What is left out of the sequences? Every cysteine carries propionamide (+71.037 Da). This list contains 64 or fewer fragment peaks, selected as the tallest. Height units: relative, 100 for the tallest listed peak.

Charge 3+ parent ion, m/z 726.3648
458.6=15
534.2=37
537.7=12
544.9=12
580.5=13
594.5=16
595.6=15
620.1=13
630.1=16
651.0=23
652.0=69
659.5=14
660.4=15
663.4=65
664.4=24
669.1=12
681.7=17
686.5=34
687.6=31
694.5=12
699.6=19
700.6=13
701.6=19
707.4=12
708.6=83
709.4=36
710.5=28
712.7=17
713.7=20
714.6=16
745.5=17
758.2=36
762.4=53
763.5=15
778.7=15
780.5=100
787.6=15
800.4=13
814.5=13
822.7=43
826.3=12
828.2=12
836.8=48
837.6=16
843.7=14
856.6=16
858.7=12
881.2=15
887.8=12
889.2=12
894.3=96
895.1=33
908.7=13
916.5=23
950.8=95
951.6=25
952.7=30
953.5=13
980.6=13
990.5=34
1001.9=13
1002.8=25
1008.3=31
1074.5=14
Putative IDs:
1) VDM(+15.99)VQDKELIDLVEMEVR (almost certain, 99%)
Modified residues: oxidation on M3 | Chemical formula: C92H157N23O33S2 | Cleavages seen: 9 of 17
Fragment annotation:
m/z 534.2: y4
m/z 537.7: b9++
m/z 594.5: b10++
m/z 652.0: b11++
m/z 663.4: y5
m/z 664.4: y5 M+1
m/z 708.6: b12++
m/z 758.2: b13++
m/z 762.4: y6
m/z 763.5: y6 M+1
m/z 822.7: b14++
m/z 908.7: y15++
m/z 952.7: b16++
m/z 990.5: y8
m/z 1001.9: b17++
m/z 1074.5: b9

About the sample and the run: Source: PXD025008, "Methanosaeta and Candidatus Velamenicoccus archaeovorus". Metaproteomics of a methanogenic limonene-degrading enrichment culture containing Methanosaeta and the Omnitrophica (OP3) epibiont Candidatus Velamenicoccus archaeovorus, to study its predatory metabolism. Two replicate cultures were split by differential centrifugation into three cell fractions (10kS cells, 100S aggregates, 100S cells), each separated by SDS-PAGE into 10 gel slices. Recorded for this sample: run type: fraction series; organism: Methanosaeta and Candidatus Velamenicoccus archaeovorus (enrichment culture); material: cells; medium: methanogenic medium with limonene as carbon source; extract: 10 000 S pellet (10kS cells); fraction: gel slice 02. The protease used was trypsin. MS2 spectra: CID, acquired on LTQ Orbitrap Velos. The fragment scans are low resolution (about ±0.5 m/z).